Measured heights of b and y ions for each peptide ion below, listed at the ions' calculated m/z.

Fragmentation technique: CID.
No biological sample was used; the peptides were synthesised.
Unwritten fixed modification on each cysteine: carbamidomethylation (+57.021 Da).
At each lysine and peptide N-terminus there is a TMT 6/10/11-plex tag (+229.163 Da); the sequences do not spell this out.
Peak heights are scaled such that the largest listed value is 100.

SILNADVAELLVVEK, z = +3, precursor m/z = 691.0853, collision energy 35
  376.276=88 = y1
  505.318=100 = y2
  543.370=2 = b3
  604.387=83 = y3
  614.889=5 = y9^2
  657.413=7 = b4
  672.403=22 = y10^2
  703.455=37 = y4
  816.539=10 = y5
  942.546=5 = b7
  1142.625=5 = b9

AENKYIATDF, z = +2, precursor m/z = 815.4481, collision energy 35
  301.207=2 = b1
  430.250=4 = b2
  532.811=24 = b5^2
  544.293=1 = b3
  589.353=40 = b6^2
  624.871=24 = b7^2
  675.395=14 = b8^2
  732.909=100 = b9^2
  901.551=2 = b4
  1064.614=3 = b5
  1086.603=1 = y7
  1177.698=3 = b6
  1200.646=4 = y8
  1248.735=2 = b7
  1329.689=2 = y9

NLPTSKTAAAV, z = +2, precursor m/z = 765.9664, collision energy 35
  344.213=40 = b1
  457.297=39 = b2
  550.347=16 = b6^2
  554.350=1 = b3
  600.871=29 = b7^2
  636.390=71 = b8^2
  655.398=7 = b4
  671.908=100 = b9^2
  707.427=86 = b10^2
  742.430=6 = b5
  789.503=4 = y6
  876.535=6 = y7
  977.583=4 = y8
  1074.636=82 = y9
  1099.688=2 = b6
  1187.720=14 = y10